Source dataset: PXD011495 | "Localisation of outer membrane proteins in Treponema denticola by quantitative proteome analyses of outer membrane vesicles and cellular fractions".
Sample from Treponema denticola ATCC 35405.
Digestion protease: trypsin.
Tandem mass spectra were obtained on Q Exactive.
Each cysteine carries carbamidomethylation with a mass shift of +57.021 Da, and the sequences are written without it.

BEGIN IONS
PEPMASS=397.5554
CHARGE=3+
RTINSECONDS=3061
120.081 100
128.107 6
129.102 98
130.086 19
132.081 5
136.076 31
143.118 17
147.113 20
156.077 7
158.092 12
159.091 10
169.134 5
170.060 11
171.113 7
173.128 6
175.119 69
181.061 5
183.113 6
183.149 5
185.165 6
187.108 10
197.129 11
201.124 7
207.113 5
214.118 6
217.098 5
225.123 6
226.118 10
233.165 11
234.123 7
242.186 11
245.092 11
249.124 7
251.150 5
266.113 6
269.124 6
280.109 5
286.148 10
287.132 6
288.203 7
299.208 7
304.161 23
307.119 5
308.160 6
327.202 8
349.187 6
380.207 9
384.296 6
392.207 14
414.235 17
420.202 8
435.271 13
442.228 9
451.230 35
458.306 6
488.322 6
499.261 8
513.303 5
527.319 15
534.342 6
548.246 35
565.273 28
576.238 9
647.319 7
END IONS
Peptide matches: {"LKGIDVNFER": "98%"}
Chemical formula: C53H87N15O16 | Monoisotopic mass: 1189.6455 Da | Precursor mass error: -1.0 ppm | Intensity explained: 48% | Cleavages seen: 7 of 9 | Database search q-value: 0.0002 | Observed mass: 1189.644 Da
Matched peaks: immonium F (120.081), GI-CO internal (143.118), y1-NH3 (158.092), GI internal (171.113), y1 (175.119), VN internal (214.118), y3^2+ (226.118), b2 (242.186), y2-H2O (286.148), y2-NH3 (287.132), b3 (299.208), y2 (304.161), KGID internal (414.235), IDVN internal (442.228), y3 (451.230), b5 (527.319), y4-NH3 (548.246), y4 (565.273), y5-NH3 (647.319)